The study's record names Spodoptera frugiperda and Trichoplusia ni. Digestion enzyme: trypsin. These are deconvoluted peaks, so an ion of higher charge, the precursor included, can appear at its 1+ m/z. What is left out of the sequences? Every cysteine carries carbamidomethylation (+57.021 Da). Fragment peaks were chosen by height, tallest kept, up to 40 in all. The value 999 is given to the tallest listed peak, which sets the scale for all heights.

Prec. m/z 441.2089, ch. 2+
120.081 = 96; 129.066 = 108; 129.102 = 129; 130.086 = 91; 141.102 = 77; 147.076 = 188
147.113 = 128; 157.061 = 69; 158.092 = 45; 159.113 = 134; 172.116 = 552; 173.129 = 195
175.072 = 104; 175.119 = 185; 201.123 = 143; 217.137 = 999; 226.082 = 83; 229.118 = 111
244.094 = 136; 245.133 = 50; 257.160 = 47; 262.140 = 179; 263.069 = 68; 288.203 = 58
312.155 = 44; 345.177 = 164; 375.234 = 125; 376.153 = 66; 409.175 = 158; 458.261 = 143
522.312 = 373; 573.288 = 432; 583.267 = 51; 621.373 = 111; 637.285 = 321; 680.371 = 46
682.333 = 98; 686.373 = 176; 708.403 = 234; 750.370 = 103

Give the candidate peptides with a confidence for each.
MIDLM(ox)DK, probability 99%

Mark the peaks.
mz,ion
147.113,y1
262.140,y2
409.175,y3
637.285,y5
750.370,y6
245.133,b2
129.102,y1-18
130.086,y1-17
345.177,y3-64
458.261,y4-64
573.288,y5-64
686.373,y6-64
217.137,a2
376.153,internal DLM(ox)

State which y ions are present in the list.
y1, y2, y3, y5 and y6.

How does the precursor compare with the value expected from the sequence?
Computed m/z 441.2090, giving -0.2 ppm error.

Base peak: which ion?
mz=217.137; ion=a2; description=the first 2 residues (MI), charge 1+, minus CO

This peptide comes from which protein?
RNA helicase (LOC118281599, A0A2H1W8U6, Spodoptera frugiperda), residues 187 to 193 (other genes whose proteins hold it: 1).